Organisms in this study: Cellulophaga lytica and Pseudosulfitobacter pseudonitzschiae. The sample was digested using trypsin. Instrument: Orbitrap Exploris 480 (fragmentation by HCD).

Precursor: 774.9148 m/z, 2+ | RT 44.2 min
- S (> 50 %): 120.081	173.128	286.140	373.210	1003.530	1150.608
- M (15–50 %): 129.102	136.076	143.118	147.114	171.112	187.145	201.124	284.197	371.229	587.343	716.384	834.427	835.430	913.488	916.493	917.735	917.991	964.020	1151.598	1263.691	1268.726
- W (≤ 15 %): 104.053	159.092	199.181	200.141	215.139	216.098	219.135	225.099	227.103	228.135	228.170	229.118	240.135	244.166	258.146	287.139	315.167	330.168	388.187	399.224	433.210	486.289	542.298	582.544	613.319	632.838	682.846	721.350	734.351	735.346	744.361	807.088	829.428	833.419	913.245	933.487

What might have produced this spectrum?
- GLDLFSSLETLPEK (confidence 99%)

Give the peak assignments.
y1	147.114
y3	373.210
y4	486.289
y5	587.343
y6	716.384
y8	916.493
y9	1003.530
y10	1150.608
y11	1263.691
b2	171.112
b3	286.140
b4	399.224
y1-H2O	129.102
a2	143.118
a3	258.146
a4	371.229
int(SL-CO)	173.128
int(TL-CO)	187.145
int(SL)	201.124
int(TL)	215.139
int(PE)	227.103
int(LD)	229.118
int(SLE)	330.168
immonium F	120.081